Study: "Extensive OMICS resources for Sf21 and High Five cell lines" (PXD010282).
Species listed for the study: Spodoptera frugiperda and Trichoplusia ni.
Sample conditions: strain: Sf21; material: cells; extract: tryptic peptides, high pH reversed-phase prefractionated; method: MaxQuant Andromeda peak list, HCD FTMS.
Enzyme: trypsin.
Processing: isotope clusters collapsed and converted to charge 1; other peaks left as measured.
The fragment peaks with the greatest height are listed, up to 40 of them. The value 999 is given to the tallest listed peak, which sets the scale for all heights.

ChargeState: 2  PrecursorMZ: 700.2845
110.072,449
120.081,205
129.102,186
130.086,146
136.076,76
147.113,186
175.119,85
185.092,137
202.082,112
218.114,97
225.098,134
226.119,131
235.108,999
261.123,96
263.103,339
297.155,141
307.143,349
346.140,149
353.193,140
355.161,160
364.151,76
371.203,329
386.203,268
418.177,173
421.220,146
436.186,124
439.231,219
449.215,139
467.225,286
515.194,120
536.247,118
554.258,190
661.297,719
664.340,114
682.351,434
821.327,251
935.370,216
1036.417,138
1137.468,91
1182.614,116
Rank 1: DFTTNC(+57.02)PQEC(+57.02)K [secure]
Modifications: carbamidomethylation on C6 and carbamidomethylation on C10; Calculated mass: 1398.5544 Da; Error: +0.0 ppm; Share of listed intensity explained: 55%; Bond coverage: 8 of 10; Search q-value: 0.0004; Source protein: SFRICE_010310 (LOC118271470, A0A2H1VIS2); Observed mass: 1398.554 Da
Ions assigned: Imm-F 120.081, y1-H2O 129.102, y1-NH3 130.086, y1 147.113, PQ internal 226.119, a2 235.108, b2 263.103, y2 307.143, b3-H2O 346.140, PQE internal 355.161, b3 364.151, y3-H2O 418.177, y3 436.186, C(+57.02)PQE internal 515.194, y5 661.297, y6 821.327, y7 935.370, y8 1036.417, y9 1137.468